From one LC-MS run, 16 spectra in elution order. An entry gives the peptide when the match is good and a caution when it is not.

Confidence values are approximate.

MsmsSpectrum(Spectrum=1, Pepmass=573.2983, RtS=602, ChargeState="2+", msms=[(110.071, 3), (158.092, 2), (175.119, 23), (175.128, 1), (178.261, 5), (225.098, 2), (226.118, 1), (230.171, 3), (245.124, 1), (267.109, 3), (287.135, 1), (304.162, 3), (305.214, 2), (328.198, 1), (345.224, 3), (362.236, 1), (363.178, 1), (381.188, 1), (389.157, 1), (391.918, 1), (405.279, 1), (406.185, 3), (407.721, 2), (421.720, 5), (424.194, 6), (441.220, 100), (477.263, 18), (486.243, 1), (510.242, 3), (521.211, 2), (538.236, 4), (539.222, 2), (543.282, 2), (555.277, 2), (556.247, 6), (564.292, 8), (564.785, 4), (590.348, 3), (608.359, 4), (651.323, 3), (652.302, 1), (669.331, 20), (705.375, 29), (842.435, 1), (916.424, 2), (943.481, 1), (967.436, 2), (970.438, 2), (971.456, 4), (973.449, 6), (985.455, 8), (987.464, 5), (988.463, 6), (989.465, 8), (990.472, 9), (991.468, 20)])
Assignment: (tmtpro)-GDIN(deam)HER (0.99)
Peak assignments:
imm H: 110.071
y1-NH3: 158.092
y1: 175.119
int HE: 267.109
y2-NH3: 287.135
y2: 304.162
tag ion: 305.214
b1: 362.236
b5(2+): 421.720
y3-NH3: 424.194
y3: 441.220
b2: 477.263
b6(2+): 486.243
y4-H2O: 538.236
y4-NH3: 539.222
y4: 556.247
parent-H2O(2+): 564.292
parent-NH3(2+): 564.785
b3: 590.348
y5-H2O: 651.323
y5-NH3: 652.302
y5: 669.331
b4: 705.375
b5: 842.435

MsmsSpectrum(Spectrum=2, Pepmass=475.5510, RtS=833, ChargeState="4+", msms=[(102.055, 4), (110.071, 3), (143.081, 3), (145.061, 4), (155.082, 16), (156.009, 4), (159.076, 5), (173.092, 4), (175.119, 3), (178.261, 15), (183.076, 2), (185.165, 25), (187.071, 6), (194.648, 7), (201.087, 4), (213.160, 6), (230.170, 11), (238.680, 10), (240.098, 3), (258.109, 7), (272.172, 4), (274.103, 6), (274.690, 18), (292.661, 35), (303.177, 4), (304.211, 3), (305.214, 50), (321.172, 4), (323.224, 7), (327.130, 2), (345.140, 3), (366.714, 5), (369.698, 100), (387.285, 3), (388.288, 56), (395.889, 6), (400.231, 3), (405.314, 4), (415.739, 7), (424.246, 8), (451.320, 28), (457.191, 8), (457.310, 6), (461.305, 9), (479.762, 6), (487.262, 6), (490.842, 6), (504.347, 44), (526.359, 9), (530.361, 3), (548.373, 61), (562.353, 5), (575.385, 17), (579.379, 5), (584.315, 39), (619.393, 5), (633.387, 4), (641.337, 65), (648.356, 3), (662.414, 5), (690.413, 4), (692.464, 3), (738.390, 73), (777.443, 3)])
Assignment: K(tmtpro)AASGEAK(tmtpro)PK(tmtpro) (0.90)
Peak assignments:
imm E: 102.055
int GEA-H2O: 240.098
int GEA: 258.109
int SGE: 274.103
y2(2+): 274.690
tag ion: 305.214
int ASGE: 345.140
a1: 405.314
b6-H2O(2+): 415.739
y1: 451.320
y3(2+): 490.842
b2: 504.347
y4(2+): 526.359
y2-H2O: 530.361
y2: 548.373
b3: 575.385
y6(2+): 619.393
int EAK(tmtpro): 633.387
b4: 662.414
int GEAK(tmtpro): 690.413

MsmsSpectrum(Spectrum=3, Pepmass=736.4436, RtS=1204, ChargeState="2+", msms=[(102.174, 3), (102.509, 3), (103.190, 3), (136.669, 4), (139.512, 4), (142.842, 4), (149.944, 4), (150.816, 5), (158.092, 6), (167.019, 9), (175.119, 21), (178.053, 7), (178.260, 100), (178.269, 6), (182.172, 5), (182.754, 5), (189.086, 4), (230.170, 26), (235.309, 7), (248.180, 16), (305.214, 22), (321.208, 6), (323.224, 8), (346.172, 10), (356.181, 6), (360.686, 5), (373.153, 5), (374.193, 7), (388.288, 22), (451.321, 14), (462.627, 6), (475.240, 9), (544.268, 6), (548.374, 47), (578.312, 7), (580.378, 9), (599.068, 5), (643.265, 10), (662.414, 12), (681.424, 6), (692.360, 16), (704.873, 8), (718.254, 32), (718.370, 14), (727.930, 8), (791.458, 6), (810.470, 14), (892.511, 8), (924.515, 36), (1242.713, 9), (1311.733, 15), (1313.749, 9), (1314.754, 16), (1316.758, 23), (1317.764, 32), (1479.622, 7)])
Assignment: K(tmtpro)FTENPK(tmtpro) (0.65) / none of these (0.35)
Peak assignments:
tag ion: 305.214
y1: 451.321
y2: 548.374
b2: 580.378
y3: 662.414
b3: 681.424
parent-NH3(2+): 727.930
y4: 791.458
b4: 810.470
y5: 892.511
b5: 924.515

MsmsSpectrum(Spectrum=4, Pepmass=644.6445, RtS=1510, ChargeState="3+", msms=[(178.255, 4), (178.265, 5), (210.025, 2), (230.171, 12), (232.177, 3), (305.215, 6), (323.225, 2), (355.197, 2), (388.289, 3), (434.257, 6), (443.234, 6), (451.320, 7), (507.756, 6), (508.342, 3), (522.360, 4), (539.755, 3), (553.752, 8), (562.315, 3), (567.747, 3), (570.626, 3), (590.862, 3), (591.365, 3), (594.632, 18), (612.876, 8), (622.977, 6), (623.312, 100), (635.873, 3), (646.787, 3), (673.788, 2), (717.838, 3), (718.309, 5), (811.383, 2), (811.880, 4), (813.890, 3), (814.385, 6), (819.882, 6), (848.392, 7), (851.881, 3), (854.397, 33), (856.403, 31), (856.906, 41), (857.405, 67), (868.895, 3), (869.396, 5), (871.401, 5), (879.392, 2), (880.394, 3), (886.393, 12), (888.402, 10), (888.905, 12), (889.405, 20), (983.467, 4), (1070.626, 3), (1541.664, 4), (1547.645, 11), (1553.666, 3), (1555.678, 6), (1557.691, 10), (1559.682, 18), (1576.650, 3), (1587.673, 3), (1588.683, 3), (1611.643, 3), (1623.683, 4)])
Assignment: (tmtpro)-EQYEEEM(ox)EAK(tmtpro) with a sodium ion in place of a proton (+21.982 Da); the site is not settled (0.40) / none of these (0.60)
Peak assignments:
tag ion: 305.215
b1: 434.257
y1: 451.320
y6-CH4SO(2+): 507.756
y2: 522.360
y6(2+): 539.755
b2: 562.315
parent-CH4SO(3+): 623.312
b5: 983.467

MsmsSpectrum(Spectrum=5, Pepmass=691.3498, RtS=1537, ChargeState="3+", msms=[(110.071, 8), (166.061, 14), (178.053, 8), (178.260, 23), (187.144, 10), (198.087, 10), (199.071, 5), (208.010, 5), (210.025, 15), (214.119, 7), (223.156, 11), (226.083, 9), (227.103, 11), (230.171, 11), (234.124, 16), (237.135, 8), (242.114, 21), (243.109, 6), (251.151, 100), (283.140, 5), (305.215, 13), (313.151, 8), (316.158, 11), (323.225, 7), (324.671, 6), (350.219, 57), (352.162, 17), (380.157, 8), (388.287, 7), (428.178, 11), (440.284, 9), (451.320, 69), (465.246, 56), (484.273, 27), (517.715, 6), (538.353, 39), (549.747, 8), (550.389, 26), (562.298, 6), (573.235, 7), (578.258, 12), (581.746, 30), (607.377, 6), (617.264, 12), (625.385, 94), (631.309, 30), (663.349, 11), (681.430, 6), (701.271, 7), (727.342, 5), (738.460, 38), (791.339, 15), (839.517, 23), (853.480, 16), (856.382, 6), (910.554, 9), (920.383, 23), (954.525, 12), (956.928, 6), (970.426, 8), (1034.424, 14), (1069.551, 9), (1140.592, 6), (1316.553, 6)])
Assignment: (tmtpro)-YM(diox)C(cam)ENQATISSK(tmtpro) (0.90)
Peak assignments:
tag ion: 305.215
a1: 440.284
y1: 451.320
y2: 538.353
y3-H2O: 607.377
y3: 625.385
b2: 631.309
b3: 791.339
y5: 839.517
y6: 910.554
b4: 920.383
b5: 1034.424
b8-H2O: 1316.553

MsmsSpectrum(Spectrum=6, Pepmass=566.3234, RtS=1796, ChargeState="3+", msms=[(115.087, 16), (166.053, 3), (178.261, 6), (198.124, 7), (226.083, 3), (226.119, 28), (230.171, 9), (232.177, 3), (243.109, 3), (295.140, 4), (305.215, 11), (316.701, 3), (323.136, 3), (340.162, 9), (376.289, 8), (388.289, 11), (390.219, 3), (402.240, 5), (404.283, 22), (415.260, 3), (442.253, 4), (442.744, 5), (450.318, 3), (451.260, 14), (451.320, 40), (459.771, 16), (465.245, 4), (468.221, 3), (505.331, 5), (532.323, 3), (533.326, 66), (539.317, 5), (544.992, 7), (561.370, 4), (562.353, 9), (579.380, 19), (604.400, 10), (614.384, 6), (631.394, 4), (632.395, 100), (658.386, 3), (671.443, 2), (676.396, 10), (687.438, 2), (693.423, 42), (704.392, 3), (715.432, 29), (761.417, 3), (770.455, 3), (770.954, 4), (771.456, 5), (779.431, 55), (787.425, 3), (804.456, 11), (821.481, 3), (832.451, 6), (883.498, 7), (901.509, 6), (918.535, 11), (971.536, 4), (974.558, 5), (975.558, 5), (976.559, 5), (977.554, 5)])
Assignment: (tmtpro)-VEVM(ox)PQNQK(tmtpro) (0.99)
Peak assignments:
int PQ-CO: 198.124
int PQ: 226.119
int QN: 243.109
tag ion: 305.215
int PQN: 340.162
a1: 376.289
b1: 404.283
y5-NH3(2+): 451.260
y1: 451.320
y5(2+): 459.771
int PQNQ: 468.221
a2: 505.331
b2: 533.326
parent-CH4SO(3+): 544.992
y2-H2O: 561.370
y2-NH3: 562.353
y2: 579.380
a3: 604.400
b3-H2O: 614.384
b3: 632.395
y3-NH3: 676.396
y3: 693.423
b4-CH4SO: 715.432
b4-H2O: 761.417
b4: 779.431
y4-NH3: 804.456
y4: 821.481
y5-NH3: 901.509
y5: 918.535

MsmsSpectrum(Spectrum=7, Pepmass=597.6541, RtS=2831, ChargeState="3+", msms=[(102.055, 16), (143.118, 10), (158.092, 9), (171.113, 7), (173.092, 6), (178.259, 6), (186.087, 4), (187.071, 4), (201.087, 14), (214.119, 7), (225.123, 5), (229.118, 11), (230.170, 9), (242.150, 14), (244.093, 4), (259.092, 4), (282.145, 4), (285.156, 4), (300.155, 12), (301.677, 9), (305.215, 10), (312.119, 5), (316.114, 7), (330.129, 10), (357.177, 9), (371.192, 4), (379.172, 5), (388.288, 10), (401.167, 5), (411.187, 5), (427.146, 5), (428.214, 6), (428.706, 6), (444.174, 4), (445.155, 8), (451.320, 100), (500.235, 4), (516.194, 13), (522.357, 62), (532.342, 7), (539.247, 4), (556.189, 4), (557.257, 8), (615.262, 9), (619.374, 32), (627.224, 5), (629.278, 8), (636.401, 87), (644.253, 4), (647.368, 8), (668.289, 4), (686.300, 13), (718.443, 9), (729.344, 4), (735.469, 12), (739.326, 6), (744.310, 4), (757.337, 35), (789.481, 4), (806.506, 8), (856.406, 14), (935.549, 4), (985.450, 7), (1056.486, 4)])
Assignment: LQDAEEAVEAVNAK(tmtpro) (0.99)
Peak assignments:
imm E: 102.055
int AV-CO: 143.118
int NA-CO: 158.092
int AV: 171.113
int AE-CO: 173.092
int NA: 186.087
int DA: 187.071
int AE: 201.087
int VN: 214.119
b2-NH3: 225.123
int VE: 229.118
b2: 242.150
int QD: 244.093
int EE: 259.092
int EAV-H2O: 282.145
int AVN: 285.156
int EAV: 300.155
tag ion: 305.215
int AEE-H2O: 312.119
int DAE: 316.114
int AEE: 330.129
b3: 357.177
int AVEA: 371.192
int AEEA: 401.167
b4-NH3: 411.187
b4: 428.214
int QDAE: 444.174
int DAEE: 445.155
y1: 451.320
y2: 522.357
b5-H2O: 539.247
b5: 557.257
y3-NH3: 619.374
y3: 636.401
b6-H2O: 668.289
b6: 686.300
y4-NH3: 718.443
a7: 729.344
y4: 735.469
b7-H2O: 739.326
b7: 757.337
y5-NH3: 789.481
y5: 806.506
b8: 856.406
y6: 935.549
b9: 985.450
b10: 1056.486

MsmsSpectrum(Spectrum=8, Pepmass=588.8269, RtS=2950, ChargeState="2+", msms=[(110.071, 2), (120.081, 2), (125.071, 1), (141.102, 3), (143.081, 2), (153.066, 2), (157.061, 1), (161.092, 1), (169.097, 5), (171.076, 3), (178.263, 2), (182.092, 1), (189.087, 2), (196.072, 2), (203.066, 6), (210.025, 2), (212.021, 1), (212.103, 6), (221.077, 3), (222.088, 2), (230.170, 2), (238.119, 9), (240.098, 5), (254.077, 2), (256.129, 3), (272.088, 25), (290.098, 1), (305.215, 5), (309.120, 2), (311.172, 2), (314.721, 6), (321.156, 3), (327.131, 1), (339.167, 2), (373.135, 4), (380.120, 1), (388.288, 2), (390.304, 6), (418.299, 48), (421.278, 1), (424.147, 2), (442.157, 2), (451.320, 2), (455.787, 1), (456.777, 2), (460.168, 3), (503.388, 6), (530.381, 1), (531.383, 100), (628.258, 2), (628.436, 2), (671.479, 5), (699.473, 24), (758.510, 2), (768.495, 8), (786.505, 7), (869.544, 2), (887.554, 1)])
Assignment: (tmtpro)-LIPASTS(-h2o)SD (0.60) / (tmtpro)-LIPASTSSD(-h2o) (0.20) / (tmtpro)-LIPASTSS(-h2o)D (0.10)
Peak assignments, taking the likeliest candidate:
int PA-CO: 141.102
int TS(-h2o)-CO: 143.081
int TS(-h2o)-H2O: 153.066
int S(-h2o)S: 157.061
int ST-CO: 161.092
int PA: 169.097
int TS(-h2o): 171.076
int ST: 189.087
y2-H2O: 203.066
y2: 221.077
int PAS-H2O: 238.119
int PAS: 256.129
y3-H2O: 272.088
y3: 290.098
tag ion: 305.215
y4-H2O: 373.135
a1: 390.304
b1: 418.299
y5-H2O: 460.168
a2: 503.388
b2: 531.383
y7-H2O: 628.258
b3: 628.436
a4: 671.479
b4: 699.473
a5: 758.510
b5-H2O: 768.495
b5: 786.505
b6-H2O: 869.544
b6: 887.554

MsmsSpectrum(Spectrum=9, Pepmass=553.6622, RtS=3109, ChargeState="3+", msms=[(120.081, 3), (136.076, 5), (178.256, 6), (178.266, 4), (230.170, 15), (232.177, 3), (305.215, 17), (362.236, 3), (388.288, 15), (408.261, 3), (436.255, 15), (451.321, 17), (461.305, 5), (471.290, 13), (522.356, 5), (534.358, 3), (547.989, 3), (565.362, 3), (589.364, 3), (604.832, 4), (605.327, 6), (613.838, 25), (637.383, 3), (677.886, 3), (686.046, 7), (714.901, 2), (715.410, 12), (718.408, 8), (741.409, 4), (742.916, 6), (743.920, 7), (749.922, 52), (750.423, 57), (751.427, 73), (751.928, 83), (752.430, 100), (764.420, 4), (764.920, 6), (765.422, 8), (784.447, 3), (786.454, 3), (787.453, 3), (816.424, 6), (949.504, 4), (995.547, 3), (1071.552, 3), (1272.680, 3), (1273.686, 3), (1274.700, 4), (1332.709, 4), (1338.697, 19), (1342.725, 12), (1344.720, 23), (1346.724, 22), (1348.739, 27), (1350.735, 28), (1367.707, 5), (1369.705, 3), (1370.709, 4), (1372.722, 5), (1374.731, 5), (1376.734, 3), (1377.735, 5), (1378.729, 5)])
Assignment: none found

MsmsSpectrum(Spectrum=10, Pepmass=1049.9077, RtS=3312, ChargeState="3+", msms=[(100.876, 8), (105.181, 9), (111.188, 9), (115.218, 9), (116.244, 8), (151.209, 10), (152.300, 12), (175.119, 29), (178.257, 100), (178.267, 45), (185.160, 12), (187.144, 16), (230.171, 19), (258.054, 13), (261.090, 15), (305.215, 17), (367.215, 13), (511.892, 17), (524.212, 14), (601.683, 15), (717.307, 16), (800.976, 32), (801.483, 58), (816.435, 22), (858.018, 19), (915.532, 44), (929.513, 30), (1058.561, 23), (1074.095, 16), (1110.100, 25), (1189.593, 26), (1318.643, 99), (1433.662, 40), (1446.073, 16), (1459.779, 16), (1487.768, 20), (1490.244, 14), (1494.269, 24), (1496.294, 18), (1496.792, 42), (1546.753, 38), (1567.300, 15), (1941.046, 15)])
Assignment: (tmtpro)-K(tmtpro)K(tmtpro)MEGDLN(deam)EMEIQLSQANR (0.90)
Peak assignments:
y1: 175.119
int ME: 261.090
tag ion: 305.215
b6(2+): 801.483
y7: 816.435
b7(2+): 858.018
b8(2+): 915.532
y8: 929.513
y9: 1058.561
b11(2+): 1110.100
y10: 1189.593
y11: 1318.643
y12: 1433.662
y13: 1546.753

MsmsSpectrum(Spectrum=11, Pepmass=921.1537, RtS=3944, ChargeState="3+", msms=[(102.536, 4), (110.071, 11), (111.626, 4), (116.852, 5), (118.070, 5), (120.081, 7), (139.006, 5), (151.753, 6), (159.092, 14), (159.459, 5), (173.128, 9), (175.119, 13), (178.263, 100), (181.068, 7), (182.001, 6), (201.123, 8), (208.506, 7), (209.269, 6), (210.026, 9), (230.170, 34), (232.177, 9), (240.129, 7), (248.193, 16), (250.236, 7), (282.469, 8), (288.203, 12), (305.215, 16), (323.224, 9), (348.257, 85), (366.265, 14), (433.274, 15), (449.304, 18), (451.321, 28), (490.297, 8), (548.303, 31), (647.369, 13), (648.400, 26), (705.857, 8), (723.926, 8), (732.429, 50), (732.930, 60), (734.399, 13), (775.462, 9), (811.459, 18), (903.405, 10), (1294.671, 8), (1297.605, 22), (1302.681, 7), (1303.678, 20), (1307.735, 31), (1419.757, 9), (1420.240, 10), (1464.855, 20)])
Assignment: (tmtpro)-QDVSWFDDPK(tmtpro)NTTGALTTR selected as M+1 (0.85) / none of these (0.15)
Peak assignments:
imm F: 120.081
imm W: 159.092
y1: 175.119
tag ion: 305.215
b1: 433.274
y4: 490.297
b2: 548.303
b3: 647.369
int K(tmtpro)NT: 648.400
y11(2+): 732.429
y11(2+)+i: 732.930
b4: 734.399
b8: 1297.605

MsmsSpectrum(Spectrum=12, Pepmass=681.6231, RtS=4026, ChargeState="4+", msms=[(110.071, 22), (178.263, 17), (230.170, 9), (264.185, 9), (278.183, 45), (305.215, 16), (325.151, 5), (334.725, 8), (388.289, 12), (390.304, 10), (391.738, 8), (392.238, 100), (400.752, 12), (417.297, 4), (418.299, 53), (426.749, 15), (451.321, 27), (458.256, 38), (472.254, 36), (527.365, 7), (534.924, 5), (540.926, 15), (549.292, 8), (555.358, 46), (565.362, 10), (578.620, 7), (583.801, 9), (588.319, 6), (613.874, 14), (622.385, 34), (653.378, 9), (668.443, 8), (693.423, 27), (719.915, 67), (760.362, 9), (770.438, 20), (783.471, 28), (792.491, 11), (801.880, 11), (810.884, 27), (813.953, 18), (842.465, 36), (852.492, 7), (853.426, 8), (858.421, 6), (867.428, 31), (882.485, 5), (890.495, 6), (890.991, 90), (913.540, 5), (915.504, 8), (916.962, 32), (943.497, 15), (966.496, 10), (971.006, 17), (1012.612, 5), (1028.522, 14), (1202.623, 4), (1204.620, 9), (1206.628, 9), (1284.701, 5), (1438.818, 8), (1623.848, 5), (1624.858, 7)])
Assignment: (tmtpro)-IHLDC(cam)PGSTPDTIVVVAGNK(tmtpro) with a sodium ion in place of a proton (+21.982 Da) (unlocalised) (0.90)
Peak assignments:
imm H: 110.071
b2(2+): 278.183
tag ion: 305.215
b3(2+): 334.725
a1: 390.304
b4(2+): 392.238
b1: 418.299
y1: 451.321
b5(2+): 472.254
a2: 527.365
b7(2+): 549.292
b2: 555.358
y2: 565.362
b8-H2O(2+): 583.801
y3: 622.385
b3: 668.443
y4: 693.423
y11(2+): 719.915
b11(2+): 760.362
y12(2+): 770.438
b4: 783.471
y5: 792.491
b12-H2O(2+): 801.880
b12(2+): 810.884
y13(2+): 813.953
y14(2+): 842.465
b13-H2O(2+): 858.421
b13(2+): 867.428
y15-NH3(2+): 882.485
y15(2+): 890.991
a5: 915.504
b14(2+): 916.962
b5: 943.497
b15(2+): 966.496
y16(2+): 971.006
y17(2+): 1028.522
y11: 1438.818

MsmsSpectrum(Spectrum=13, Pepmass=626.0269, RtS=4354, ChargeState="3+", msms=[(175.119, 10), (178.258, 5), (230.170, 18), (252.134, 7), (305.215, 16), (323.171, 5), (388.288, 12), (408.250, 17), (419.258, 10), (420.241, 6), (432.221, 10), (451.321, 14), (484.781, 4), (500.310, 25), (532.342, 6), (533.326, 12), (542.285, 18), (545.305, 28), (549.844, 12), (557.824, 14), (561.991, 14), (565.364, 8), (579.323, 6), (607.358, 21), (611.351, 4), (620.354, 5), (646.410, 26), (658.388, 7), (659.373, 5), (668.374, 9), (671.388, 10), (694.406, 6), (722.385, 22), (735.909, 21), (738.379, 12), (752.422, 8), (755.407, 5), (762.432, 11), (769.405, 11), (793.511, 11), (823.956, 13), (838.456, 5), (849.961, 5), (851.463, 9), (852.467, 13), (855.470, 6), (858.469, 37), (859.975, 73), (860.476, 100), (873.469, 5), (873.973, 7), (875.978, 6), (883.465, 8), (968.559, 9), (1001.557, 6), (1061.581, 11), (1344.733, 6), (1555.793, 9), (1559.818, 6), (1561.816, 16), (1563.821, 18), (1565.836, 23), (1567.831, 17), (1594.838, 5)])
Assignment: (tmtpro)-NITEIADLTQK(tmtpro) with a sodium ion in place of a proton (+21.982 Da); the site is not settled (0.40) / none of these (0.60)
Peak assignments:
tag ion: 305.215
b1: 419.258
y1: 451.321
b2: 532.342
y7(2+): 557.824
parent-NH3(3+): 620.354
b4: 762.432
y4: 793.511
y6: 1001.557
y9: 1344.733

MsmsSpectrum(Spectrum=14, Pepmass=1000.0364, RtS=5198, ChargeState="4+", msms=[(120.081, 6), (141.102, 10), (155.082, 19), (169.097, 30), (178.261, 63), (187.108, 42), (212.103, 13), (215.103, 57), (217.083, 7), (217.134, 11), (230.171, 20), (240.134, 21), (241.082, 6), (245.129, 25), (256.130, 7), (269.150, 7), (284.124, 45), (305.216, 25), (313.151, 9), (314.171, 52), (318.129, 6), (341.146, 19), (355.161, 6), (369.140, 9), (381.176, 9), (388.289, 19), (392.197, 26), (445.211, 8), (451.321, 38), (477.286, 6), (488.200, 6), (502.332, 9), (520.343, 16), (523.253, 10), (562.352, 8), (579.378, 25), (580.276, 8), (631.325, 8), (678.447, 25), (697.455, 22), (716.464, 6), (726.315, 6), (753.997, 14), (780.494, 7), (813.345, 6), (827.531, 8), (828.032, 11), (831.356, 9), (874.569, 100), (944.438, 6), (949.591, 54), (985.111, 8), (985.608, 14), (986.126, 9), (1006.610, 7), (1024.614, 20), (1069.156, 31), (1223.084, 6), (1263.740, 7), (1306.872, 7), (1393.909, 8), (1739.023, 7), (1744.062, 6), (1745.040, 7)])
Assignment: DVVMTDTSITEEQAGPGEPAAPFFISK(tmtpro)PVVQK(tmtpro) (0.90)
Peak assignments:
imm F: 120.081
int PA-CO: 141.102
int GP: 155.082
int PA: 169.097
a2: 187.108
int GPG: 212.103
b2: 215.103
int TD: 217.083
int PF-CO: 217.134
int PAA: 240.134
int PF: 245.129
int PGE: 284.124
tag ion: 305.216
b3: 314.171
int TDT: 318.129
int GPGE: 341.146
int GEPA: 355.161
int PGEP: 381.176
int PFF: 392.197
b4: 445.211
y1: 451.321
int TEEQ: 488.200
int SK(tmtpro)-H2O: 502.332
int SK(tmtpro): 520.343
int PGEPAA: 523.253
y2-NH3: 562.352
y2: 579.378
int PAAPFF: 631.325
y3: 678.447
y7(2+): 697.455
int SK(tmtpro)PV: 716.464
y8(2+): 753.997
int FISK(tmtpro): 780.494
y9(2+): 827.531
y9(2+)+i: 828.032
b8-H2O: 831.356
y5: 874.569
b9-H2O: 944.438
y11(2+): 949.591
y12(2+): 985.111
y12(2+)+i: 985.608
int PFFISK(tmtpro): 1024.614
y14(2+): 1069.156
y6: 1306.872
y7: 1393.909

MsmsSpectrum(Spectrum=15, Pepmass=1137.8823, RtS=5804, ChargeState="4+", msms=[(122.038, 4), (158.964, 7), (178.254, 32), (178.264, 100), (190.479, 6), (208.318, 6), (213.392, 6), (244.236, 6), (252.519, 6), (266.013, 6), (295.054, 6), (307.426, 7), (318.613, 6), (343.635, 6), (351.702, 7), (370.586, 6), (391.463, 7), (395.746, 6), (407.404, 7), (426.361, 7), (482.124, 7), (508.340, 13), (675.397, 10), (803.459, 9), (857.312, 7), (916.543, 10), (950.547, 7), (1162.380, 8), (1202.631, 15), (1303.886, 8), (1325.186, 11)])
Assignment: (tmtpro)-LQEQLGNDVVEK(tmtpro)YDYVFPENGLVAYK(tmtpro)DGK(tmtpro) selected as M+1 (0.40) / (tmtpro)-LQEQLGNDVVEK(tmtpro)YDYVFPEN(deam)GLVAYK(tmtpro)DGK(tmtpro) (0.20) / none of these (0.40)
Peak assignments, taking the likeliest candidate:
y2: 508.340
b3: 675.397
b4: 803.459
b5: 916.543
b8: 1202.631
b17(2+): 1325.186

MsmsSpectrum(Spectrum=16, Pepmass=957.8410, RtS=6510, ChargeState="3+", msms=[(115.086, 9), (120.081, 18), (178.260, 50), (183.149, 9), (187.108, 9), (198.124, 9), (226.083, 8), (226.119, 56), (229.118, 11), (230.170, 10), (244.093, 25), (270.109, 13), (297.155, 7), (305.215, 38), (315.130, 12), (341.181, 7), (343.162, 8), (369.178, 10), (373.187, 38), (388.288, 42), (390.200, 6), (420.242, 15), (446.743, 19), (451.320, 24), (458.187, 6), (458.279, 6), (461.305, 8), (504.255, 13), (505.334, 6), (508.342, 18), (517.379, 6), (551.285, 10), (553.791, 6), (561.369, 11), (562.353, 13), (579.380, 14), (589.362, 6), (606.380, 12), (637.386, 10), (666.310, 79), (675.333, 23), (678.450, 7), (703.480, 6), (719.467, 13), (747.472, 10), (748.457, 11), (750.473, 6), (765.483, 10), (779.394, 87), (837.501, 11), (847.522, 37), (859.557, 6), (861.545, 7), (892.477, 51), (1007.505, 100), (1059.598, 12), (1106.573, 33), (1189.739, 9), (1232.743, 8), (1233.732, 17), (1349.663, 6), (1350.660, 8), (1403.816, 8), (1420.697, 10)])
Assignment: unidentified

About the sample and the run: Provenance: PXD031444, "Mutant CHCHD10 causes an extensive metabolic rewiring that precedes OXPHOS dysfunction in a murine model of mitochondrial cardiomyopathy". Sampled organism(s): Mus musculus. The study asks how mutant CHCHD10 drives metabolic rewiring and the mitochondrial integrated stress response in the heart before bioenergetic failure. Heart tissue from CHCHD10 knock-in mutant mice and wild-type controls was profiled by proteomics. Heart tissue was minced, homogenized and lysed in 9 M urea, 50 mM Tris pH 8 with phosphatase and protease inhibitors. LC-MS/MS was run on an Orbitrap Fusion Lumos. Experimental condition: material: heart. The proteins underwent trypsin digestion. Acquisition: HCD on Orbitrap Fusion Lumos.